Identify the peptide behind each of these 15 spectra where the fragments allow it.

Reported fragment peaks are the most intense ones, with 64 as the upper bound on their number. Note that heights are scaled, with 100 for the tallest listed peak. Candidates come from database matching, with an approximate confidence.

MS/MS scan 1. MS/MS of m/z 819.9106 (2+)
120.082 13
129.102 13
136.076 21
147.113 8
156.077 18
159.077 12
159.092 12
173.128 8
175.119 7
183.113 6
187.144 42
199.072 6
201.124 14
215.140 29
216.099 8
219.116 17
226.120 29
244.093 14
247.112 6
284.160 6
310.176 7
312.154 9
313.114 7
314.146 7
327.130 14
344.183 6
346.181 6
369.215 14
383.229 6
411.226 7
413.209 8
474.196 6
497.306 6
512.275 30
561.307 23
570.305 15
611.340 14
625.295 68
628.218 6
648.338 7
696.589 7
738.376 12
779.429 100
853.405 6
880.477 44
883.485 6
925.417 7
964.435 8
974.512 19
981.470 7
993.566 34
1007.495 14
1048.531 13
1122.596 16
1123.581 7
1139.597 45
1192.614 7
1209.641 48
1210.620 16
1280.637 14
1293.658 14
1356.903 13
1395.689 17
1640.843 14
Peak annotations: 156.08 y1 +H, 314.15 y3 +SA, 413.21 y4 +V, 625.30 y6 +PD, 738.38 y7 +I, 853.41 y8 +D, 981.47 y9 +Q, 215.14 b2 +TL, 344.18 b3 +E, 964.44 y9-NH3, 187.14 a2, 312.15 internal PDV
First choice: TLESQVQDIPDVSAH [probable, 90%]
Mods: none
Neutral mass: 1637.807 Da
Residues whose order the peaks leave open: T1-L2, S4-V6, P10-D11, S13-A14

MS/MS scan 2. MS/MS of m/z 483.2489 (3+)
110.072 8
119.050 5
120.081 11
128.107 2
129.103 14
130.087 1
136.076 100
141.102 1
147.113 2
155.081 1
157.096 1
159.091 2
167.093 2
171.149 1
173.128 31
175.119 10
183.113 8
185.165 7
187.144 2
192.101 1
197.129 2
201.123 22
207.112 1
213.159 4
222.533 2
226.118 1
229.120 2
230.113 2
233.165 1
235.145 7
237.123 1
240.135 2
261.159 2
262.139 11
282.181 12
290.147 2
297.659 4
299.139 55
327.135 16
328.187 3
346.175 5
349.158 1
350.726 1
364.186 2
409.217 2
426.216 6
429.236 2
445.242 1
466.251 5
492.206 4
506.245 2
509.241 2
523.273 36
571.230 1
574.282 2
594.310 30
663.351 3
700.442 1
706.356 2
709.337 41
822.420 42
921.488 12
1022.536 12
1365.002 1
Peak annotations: 175.12 y1 +R, 426.22 y3 +GH(cam), 523.27 y4 +P, 262.14 y4++, 594.31 y5 +A, 297.66 y5++, 709.34 y6 +D, 822.42 y7 +I, 921.49 y8 +V, 327.14 b2 +YY, 506.25 y4-NH3, 509.24 b4-H2O, 299.14 a2, 155.08 internal PG, 173.13 internal VT-CO, 183.11 internal VT-H2O, 185.17 internal VI-CO, 201.12 internal VT, 213.16 internal VI, 226.12 internal APG, 229.12 internal ID, 328.19 internal VID, 346.18 internal YVT-H2O, 364.19 internal YVT, 429.24 internal TVID, 110.07 imm(H), 136.08 imm(Y)
First choice: YYVTVIDAPGH(cam)R [likely, 75%]
Neutral mass: 1446.725 Da

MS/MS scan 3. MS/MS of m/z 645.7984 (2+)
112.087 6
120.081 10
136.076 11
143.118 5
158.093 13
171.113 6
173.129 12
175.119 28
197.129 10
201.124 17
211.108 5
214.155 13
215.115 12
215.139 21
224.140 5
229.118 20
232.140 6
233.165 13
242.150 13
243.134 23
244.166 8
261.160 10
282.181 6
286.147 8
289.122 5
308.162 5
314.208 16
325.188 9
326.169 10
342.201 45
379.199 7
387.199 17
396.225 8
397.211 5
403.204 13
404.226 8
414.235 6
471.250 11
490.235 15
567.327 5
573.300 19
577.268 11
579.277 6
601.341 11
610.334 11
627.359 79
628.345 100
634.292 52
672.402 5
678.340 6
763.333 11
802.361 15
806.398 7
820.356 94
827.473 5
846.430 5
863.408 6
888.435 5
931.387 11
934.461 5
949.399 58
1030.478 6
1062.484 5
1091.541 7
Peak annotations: 175.12 y1 +R, 232.14 y2 +G, 403.20 y5 +GGG, 490.24 y6 +S, 577.27 y7 +S, 634.29 y8 +G, 763.33 y9 +E, 820.36 y10 +G, 949.40 y11 +E, 1062.48 y12 +L, 229.12 b2 +(fo)-SL, 342.20 b3 +L, 471.25 b4 +E, 158.09 y1-NH3, 215.12 y2-NH3, 931.39 y11-H2O, 579.28 y13-H2O++, 211.11 b2-H2O, 201.12 a2, 314.21 a3, 215.14 internal LE-CO, 243.13 internal LE, 112.09 imm(R-NH3)
First choice: (fo)-SLLEGEGSSGGGGR [likely, 80%] / S(fo)LLEGEGSSGGGGR [unlikely, 5%]
The doubt is over which residue is modified.
Neutral mass: 1289.582 Da

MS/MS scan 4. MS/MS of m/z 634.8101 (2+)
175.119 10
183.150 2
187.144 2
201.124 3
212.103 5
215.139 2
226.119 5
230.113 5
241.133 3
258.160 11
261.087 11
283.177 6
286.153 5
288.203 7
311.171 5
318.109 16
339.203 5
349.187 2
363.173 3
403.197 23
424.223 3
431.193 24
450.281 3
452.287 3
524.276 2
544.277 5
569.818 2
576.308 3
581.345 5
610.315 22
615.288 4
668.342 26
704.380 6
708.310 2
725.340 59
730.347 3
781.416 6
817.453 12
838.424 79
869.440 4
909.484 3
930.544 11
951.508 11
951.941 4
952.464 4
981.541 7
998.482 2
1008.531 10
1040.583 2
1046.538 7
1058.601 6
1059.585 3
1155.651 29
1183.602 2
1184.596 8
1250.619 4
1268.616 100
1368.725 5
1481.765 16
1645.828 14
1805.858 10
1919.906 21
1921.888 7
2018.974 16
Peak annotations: 175.12 y1 +R, 450.28 y3 +FK, 610.32 y4 +C(cam), 725.34 y5 +D, 363.17 y5++, 838.42 y6 +I, 951.51 y7 +I, 1008.53 y8 +G, 261.09 b2 +YN(-nh3), 318.11 b3 +G, 431.19 b4 +I, 544.28 b5 +I, 708.31 y5-NH3, 403.20 a4, 1268.62 precursor
First choice: YN(-nh3)GIIDC(cam)FKR [likely, 70%]
Neutral mass: 1267.606 Da

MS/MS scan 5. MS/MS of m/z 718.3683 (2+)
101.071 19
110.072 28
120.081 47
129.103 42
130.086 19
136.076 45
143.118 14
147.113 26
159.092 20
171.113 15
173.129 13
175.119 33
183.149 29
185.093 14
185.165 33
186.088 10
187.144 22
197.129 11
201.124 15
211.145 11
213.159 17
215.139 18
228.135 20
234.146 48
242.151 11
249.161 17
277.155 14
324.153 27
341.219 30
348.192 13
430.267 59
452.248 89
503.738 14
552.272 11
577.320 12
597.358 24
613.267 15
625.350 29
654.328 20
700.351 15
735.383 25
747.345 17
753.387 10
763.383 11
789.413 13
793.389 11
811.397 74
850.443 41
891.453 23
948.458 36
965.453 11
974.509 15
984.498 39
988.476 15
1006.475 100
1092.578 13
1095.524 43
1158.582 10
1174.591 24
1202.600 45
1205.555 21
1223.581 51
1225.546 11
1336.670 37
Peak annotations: 147.11 y1 +K, 234.15 y2 +S, 430.27 y4 +PV, 811.40 y7 +PFD(na), 948.46 y8 +H, 1095.52 y9 +F, 1223.58 y10 +Q, 1336.67 y11 +L, 213.16 b2 +VL, 341.22 b3 +Q, 625.35 b5 +FH, 1006.48 b8 +PFD(na), 503.74 b8++, 552.27 b9++ +P, 1202.60 b10 +V, 129.10 y1-H2O, 130.09 y1-NH3, 793.39 y7-H2O, 988.48 b8-H2O, 185.17 a2, 197.13 internal PV, 242.15 internal LQ, 101.07 imm(Q), 110.07 imm(H), 120.08 imm(F)
First choice: VLQFHPFDPVSK, carrying a sodium ion in place of a proton (+21.982 Da) at an undetermined site [probable, 90%]
Neutral mass: 1434.722 Da

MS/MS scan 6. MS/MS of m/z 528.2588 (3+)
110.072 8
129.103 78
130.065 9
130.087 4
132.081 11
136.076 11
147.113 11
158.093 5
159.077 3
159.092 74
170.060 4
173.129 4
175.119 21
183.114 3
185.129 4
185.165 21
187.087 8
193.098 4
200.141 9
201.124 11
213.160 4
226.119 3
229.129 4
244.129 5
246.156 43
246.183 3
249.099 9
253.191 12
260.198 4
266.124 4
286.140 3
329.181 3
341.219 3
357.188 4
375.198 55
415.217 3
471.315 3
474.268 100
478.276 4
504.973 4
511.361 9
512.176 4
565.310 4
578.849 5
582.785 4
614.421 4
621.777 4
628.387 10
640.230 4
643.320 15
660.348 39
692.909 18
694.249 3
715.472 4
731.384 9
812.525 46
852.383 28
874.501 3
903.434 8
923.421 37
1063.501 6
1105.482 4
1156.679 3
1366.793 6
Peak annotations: 175.12 y1 +R, 246.16 y2 +A, 375.20 y3 +E, 474.27 y4 +V, 660.35 y5 +W, 731.38 y6 +A, 903.43 y8 +GD, 1105.48 y10 +SN(deam), 621.78 y11++ +H, 213.16 b2 +IV, 341.22 b3 +Q, 478.28 b4 +H, 565.31 b5 +S, 852.38 b8 +N(deam)GD, 923.42 b9 +A, 158.09 y1-NH3, 229.13 y2-NH3, 357.19 y3-H2O, 643.32 y5-NH3, 185.17 a2, 266.12 internal QH, 110.07 imm(H), 159.09 imm(W)
First choice: IVQHSN(deam)GDAWVEAR [confident, 99%]
Mods: deamidation on N6
Neutral mass: 1581.755 Da
Residues whose order the peaks leave open: I1-V2, G7-D8

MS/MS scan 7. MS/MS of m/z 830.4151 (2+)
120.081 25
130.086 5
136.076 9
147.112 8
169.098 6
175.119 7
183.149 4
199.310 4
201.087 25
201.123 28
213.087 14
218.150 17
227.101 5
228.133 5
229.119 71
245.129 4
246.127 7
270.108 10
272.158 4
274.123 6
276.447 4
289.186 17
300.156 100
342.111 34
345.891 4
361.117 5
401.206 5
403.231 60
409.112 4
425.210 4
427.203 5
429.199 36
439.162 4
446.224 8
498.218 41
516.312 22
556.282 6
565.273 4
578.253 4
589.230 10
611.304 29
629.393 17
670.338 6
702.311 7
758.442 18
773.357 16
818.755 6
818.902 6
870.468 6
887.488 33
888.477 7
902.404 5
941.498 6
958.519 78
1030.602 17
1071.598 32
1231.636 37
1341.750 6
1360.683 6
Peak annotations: 147.11 y1 +K, 218.15 y2 +A, 289.19 y3 +A, 403.23 y4 +N, 516.31 y5 +I, 629.39 y6 +L, 758.44 y7 +E, 887.49 y8 +E, 958.52 y9 +A, 1071.60 y10 +L, 1231.64 y11 +C(cam), 1360.68 y12 +E, 229.12 b2 +(fo)-SI, 300.16 b3 +A, 429.20 b4 +E, 589.23 b5 +C(cam), 702.31 b6 +L, 773.36 b7 +A, 902.40 b8 +E, 130.09 y1-NH3, 870.47 y8-NH3, 941.50 y9-NH3, 201.12 a2, 272.16 a3, 401.21 a4, 201.09 internal AE, 228.13 internal IN, 246.13 internal C(cam)L-CO, 274.12 internal C(cam)L, 361.12 internal AEC(cam)
First choice: (fo)-SIAEC(cam)LAEELINAAK [likely, 80%] / S(fo)IAEC(cam)LAEELINAAK [unlikely, 5%]
The doubt is over which residue is modified.
Neutral mass: 1658.816 Da

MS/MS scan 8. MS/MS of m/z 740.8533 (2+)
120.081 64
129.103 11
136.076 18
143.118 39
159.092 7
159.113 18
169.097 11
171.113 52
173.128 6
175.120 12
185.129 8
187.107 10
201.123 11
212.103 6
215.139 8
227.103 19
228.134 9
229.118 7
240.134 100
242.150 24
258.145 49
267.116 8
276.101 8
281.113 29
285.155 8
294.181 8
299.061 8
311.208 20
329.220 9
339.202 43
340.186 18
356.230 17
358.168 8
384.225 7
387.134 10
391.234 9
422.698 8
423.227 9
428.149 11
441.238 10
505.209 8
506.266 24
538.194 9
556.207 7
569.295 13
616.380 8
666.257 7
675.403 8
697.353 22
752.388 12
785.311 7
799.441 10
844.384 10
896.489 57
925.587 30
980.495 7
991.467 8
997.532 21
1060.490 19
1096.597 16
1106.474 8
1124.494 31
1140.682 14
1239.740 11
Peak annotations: 281.11 y2 +FD, 428.15 y3 +M(ox), 556.21 y4 +Q, 785.31 y6 +TQ, 1124.49 y9 +PEL, 171.11 b2 +AV, 258.15 b3 +S, 538.19 y4-H2O, 666.26 y5-H2O, 1060.49 y9-CH4SO, 1106.47 y9-H2O, 240.13 b3-H2O, 339.20 b4-H2O, 143.12 a2, 159.11 internal VS-CO, 169.10 internal VS-H2O, 187.11 internal VS, 215.14 internal LT, 227.10 internal PE, 276.10 internal QM(ox), 340.19 internal PEL, 441.24 internal PELT, 505.21 internal TQQM(ox), 569.30 internal PELTQ, 697.35 internal PELTQQ, 120.08 imm(F)
First choice: AVSVPELTQQM(ox)FD [confident, 99%]
Mods: oxidation on M11
Neutral mass: 1479.692 Da
Residues whose order the peaks leave open: A1-V2, P5-L7, T8-Q9, F12-D13

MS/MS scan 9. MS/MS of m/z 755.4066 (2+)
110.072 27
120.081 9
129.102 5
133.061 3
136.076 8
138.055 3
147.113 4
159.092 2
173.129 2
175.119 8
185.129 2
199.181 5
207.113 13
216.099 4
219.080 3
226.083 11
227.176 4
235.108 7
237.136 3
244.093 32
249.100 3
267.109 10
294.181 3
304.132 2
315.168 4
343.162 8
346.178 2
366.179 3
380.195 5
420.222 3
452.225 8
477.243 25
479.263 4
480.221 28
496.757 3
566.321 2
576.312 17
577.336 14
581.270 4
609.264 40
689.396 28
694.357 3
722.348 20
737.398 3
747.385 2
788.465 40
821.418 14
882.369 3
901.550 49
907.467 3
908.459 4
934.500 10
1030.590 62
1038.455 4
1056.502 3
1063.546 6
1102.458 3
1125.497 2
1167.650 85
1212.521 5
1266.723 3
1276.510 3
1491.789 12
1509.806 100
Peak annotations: 175.12 y1 +R, 420.22 y4 +GST, 477.24 y5 +G, 576.31 y6 +V, 689.40 y7 +L, 788.47 y8 +V, 901.55 y9 +I, 1030.59 y10 +E, 1167.65 y11 +H, 1266.72 y12 +V, 244.09 b2 +(fo)-SQ, 343.16 b3 +V, 480.22 b4 +H, 609.26 b5 +E, 722.35 b6 +I, 821.42 b7 +V, 934.50 b8 +L, 226.08 b2-H2O, 216.10 a2, 315.17 a3, 452.23 a4, 581.27 a5, 694.36 a6, 1509.81 precursor, 237.14 internal VH, 249.10 internal HE-H2O, 267.11 internal HE, 366.18 internal VHE, 380.20 internal HEI, 479.26 internal VHEI, 110.07 imm(H)
First choice: (fo)-SQVHEIVLVGGSTR [likely, 70%] / S(fo)QVHEIVLVGGSTR [unlikely, 15%]
The doubt is over which residue is modified.
Neutral mass: 1508.799 Da

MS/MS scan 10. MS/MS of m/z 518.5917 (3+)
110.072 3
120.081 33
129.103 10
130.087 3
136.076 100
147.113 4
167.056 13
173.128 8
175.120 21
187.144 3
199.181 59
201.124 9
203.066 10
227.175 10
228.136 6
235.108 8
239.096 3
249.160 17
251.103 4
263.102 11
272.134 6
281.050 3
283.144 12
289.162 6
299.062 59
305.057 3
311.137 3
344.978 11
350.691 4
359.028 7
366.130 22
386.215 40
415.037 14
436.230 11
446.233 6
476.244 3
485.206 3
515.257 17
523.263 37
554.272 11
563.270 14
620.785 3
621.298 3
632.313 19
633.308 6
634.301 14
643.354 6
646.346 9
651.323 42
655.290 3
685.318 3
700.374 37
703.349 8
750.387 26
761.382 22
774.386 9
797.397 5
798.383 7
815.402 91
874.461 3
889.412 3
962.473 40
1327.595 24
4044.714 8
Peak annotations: 175.12 y1 +R, 289.16 y2 +N, 386.22 y3 +P, 515.26 y4 +E, 643.35 y5 +K, 700.37 y6 +G, 350.69 y6++, 815.40 y7 +N(deam), 962.47 y8 +F, 563.27 y9++ +Y, 620.79 y10++ +D, 1327.60 y11 +S, 227.18 b2 +LI, 633.31 b11++, 272.13 y2-NH3, 797.40 y7-H2O, 798.38 y7-NH3, 655.29 y11-H2O++, 199.18 a2, 173.13 internal IS-CO, 201.12 internal IS, 203.07 internal SD, 235.11 internal FN(deam)-CO, 263.10 internal FN(deam), 366.13 internal SDY, 120.08 imm(F), 136.08 imm(Y)
First choice: LISDYFN(deam)GKEPNR [confident, 99%]
Mods: deamidation on N7
Neutral mass: 1552.753 Da
Residues whose order the peaks leave open: none

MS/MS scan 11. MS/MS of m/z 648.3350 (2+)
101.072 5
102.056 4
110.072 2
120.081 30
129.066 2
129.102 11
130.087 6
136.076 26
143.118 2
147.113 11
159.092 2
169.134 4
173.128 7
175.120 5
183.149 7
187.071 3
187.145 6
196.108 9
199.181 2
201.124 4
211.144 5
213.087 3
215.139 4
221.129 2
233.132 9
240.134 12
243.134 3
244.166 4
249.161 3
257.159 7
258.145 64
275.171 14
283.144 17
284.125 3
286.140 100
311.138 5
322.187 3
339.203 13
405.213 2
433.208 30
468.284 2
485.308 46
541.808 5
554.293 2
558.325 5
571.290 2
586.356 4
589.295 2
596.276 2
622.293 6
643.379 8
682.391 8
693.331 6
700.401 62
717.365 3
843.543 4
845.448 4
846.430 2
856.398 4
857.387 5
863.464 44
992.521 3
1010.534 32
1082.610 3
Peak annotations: 147.11 y1 +K, 275.17 y2 +Q, 485.31 y4 +PI, 586.36 y5 +T, 643.38 y6 +G, 700.40 y7 +G, 863.46 y8 +Y, 1010.53 y9 +F, 187.07 b2 +(fo)-TG, 286.14 b3 +V, 433.21 b4 +F, 596.28 b5 +Y, 129.10 y1-H2O, 130.09 y1-NH3, 257.16 y2-H2O, 468.28 y4-NH3, 682.39 y7-H2O, 845.45 y8-H2O, 846.43 y8-NH3, 992.52 y9-H2O, 102.06 a1, 258.15 a3, 405.21 a4, 183.15 internal PI-CO, 211.14 internal PI, 283.14 internal FY-CO, 311.14 internal FY, 339.20 internal PIQ, 101.07 imm(Q), 120.08 imm(F), 136.08 imm(Y)
First choice: (fo)-TGVFYGGTPIQK [probable, 85%]
Mods: formylation on the N-terminus
Neutral mass: 1294.655 Da
Residues whose order the peaks leave open: T1-G2, P9-I10

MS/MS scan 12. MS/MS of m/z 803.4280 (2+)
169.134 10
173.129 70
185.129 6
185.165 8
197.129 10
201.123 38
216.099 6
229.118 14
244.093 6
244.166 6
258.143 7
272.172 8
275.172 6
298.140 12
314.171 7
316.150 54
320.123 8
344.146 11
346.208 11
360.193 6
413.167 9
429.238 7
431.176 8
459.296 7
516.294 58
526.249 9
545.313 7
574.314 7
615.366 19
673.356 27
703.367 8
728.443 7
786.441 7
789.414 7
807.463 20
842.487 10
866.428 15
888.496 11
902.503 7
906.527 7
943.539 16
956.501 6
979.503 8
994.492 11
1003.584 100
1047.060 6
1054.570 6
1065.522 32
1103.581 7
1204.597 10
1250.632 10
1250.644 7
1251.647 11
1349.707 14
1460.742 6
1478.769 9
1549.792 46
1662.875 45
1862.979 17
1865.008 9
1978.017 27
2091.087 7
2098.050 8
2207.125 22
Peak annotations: 275.17 y2 +QK, 346.21 y3 +A, 459.30 y4 +I, 574.31 y5 +D, 703.37 y6 +E, 866.43 y7 +Y, 994.49 y8 +Q, 1065.52 y9 +A, 185.13 b2 +IA, 314.17 b3 +E, 258.14 y2-NH3
First choice: IAEVKAQYEDIAQK [probable, 90%]
Mods: none
Neutral mass: 1604.841 Da
Residues whose order the peaks leave open: I1-A2, V4-K5, Q13-K14

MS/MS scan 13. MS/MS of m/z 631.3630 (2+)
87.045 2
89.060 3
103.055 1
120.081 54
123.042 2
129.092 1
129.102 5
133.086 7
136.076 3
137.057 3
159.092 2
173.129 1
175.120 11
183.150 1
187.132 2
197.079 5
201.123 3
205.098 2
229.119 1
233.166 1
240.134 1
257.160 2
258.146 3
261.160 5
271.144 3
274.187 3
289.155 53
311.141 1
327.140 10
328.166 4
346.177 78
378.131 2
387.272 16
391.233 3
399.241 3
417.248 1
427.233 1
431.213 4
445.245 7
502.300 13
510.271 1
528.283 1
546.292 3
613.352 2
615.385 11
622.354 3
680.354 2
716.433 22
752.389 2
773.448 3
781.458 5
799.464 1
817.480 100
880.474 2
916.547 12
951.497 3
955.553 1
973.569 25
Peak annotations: 175.12 y1 +R, 274.19 y2 +V, 387.27 y3 +I, 502.30 y4 +D, 615.39 y5 +L, 716.43 y6 +T, 817.48 y7 +T, 916.55 y8 +V, 973.57 y9 +G, 289.16 b2 +(fo)-LF, 346.18 b3 +G, 445.25 b4 +V, 546.29 b5 +T, 257.16 y2-NH3, 799.46 y7-H2O, 955.55 y9-H2O, 271.14 b2-H2O, 328.17 b3-H2O, 427.23 b4-H2O, 528.28 b5-H2O, 261.16 a2, 417.25 a4, 622.35 precursor-H2O++, 173.13 internal VT-CO, 201.12 internal VT, 205.10 internal FG, 229.12 internal LD, 240.13 internal GVT-H2O, 258.15 internal GVT, 431.21 internal TTLD, 120.08 imm(F)
First choice: (fo)-LFGVTTLDIVR [likely, 80%]
Neutral mass: 1260.711 Da

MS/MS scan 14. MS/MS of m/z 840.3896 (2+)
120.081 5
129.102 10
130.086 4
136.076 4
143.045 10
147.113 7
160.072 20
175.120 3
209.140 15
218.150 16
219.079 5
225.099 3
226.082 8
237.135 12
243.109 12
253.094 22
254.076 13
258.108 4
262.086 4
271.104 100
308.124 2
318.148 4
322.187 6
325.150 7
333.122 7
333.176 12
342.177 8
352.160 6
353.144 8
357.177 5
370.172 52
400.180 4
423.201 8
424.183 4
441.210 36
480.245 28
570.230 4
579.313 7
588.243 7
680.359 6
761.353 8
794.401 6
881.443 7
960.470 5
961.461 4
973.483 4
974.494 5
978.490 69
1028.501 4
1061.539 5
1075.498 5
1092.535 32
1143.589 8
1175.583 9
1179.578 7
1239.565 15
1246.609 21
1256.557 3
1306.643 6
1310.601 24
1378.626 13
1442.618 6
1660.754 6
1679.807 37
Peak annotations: 147.11 y1 +K, 218.15 y2 +A, 333.18 y3 +D, 480.25 y4 +F, 579.31 y5 +V, 680.36 y6 +T, 794.40 y7 +N, 881.44 y8 +S, 978.49 y9 +P, 1092.54 y10 +N, 1239.57 y11 +M(ox), 1310.60 y12 +A, 143.05 b1 +(fo)-N, 271.10 b2 +Q, 370.17 b3 +V, 441.21 b4 +A, 588.24 b5 +M(ox), 129.10 y1-H2O, 130.09 y1-NH3, 960.47 y9-H2O, 961.46 y9-NH3, 1075.50 y10-NH3, 1246.61 y12-CH4SO, 253.09 b2-H2O, 254.08 b2-NH3, 352.16 b3-H2O, 353.14 b3-NH3, 423.20 b4-H2O, 424.18 b4-NH3, 570.23 b5-H2O, 243.11 a2, 342.18 a3, 219.08 internal AM(ox), 262.09 internal M(ox)N, 318.15 internal VAM(ox), 333.12 internal AM(ox)N, 400.18 internal PSNT, 120.08 imm(F)
First choice: (fo)-NQVAM(ox)NPSNTVFDAK [likely, 75%]
Neutral mass: 1678.765 Da

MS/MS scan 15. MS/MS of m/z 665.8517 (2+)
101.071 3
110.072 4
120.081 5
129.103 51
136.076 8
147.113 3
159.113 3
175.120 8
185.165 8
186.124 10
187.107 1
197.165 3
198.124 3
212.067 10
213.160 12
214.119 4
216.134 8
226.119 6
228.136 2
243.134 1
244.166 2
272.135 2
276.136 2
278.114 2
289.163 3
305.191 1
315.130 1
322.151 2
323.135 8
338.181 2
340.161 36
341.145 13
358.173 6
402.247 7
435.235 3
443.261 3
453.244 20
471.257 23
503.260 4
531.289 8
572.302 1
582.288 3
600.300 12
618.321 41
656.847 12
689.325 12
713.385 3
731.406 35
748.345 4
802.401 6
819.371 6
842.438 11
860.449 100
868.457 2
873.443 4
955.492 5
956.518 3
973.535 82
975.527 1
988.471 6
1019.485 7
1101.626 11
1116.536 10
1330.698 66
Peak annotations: 175.12 y1 +R, 289.16 y2 +N, 402.25 y3 +L, 531.29 y4 +E, 618.32 y5 +S, 731.41 y6 +I, 860.45 y7 +E, 973.54 y8 +I, 1101.63 y9 +K, 358.17 b3 +(fo)-NSK, 471.26 b4 +I, 600.30 b5 +E, 713.39 b6 +I, 272.14 y2-NH3, 842.44 y7-H2O, 212.07 b2-H2O, 340.16 b3-H2O, 341.15 b3-NH3, 453.24 b4-H2O, 582.29 b5-H2O, 443.26 a4, 572.30 a5, 656.85 precursor-H2O++, 1330.70 precursor, 198.12 internal SK-H2O, 216.13 internal SK, 228.14 internal LN, 243.13 internal IE
First choice: (fo)-NSKIEISELNR [likely, 80%] / NS(fo)KIEISELNR [unlikely, 5%]
The doubt is over which residue is modified.
Neutral mass: 1329.689 Da

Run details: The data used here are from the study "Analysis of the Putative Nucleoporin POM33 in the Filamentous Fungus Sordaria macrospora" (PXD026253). Species sampled: Sordaria macrospora. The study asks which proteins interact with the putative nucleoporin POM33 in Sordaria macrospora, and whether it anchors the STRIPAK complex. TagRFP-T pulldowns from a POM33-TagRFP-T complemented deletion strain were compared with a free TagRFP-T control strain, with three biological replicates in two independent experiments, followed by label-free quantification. The protein sample was treated with trypsin for digestion. Spectra from Q Exactive HF. Where isotope peaks gave a fragment's charge, it was converted to its singly charged m/z.